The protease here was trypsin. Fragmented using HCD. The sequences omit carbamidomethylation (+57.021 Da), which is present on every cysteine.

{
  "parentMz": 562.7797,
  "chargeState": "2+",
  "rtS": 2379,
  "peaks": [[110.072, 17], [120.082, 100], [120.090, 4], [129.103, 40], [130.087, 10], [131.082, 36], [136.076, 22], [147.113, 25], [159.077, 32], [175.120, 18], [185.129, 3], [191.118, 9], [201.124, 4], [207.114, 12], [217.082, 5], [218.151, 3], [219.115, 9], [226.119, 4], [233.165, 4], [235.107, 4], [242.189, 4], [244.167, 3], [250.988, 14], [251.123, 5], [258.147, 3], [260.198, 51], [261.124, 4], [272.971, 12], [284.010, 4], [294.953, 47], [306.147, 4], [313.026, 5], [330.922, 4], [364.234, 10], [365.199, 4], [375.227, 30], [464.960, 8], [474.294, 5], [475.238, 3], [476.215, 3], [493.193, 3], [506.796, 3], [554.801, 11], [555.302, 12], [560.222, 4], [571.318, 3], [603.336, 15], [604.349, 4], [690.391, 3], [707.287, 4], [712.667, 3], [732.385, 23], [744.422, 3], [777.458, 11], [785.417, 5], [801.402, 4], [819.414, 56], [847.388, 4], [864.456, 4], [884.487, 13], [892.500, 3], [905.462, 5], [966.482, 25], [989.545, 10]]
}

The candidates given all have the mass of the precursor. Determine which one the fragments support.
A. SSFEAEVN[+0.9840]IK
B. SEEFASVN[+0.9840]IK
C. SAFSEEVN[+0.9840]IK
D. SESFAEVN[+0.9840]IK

Option C. Looking at matched b and y ions, we get 5 for A, 6 for B, 10 for C and 6 for D.

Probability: 0.99
Peaks accounted for: 147.113 = y1; 260.198 = y2; 375.227 = y3; 474.294 = y4; 603.336 = y5; 732.385 = y6; 819.414 = y7; 966.482 = y8; 159.077 = b2; 306.147 = b3; 129.103 = y1-H2O; 130.087 = y1-NH3; 242.189 = y2-H2O; 801.402 = y7-H2O; 131.082 = a2; 191.118 = AF-CO internal; 207.114 = FS-CO internal; 217.082 = SE internal; 219.115 = AF internal; 235.107 = FS internal; 493.193 = FSEE internal; 120.082 = imm(F)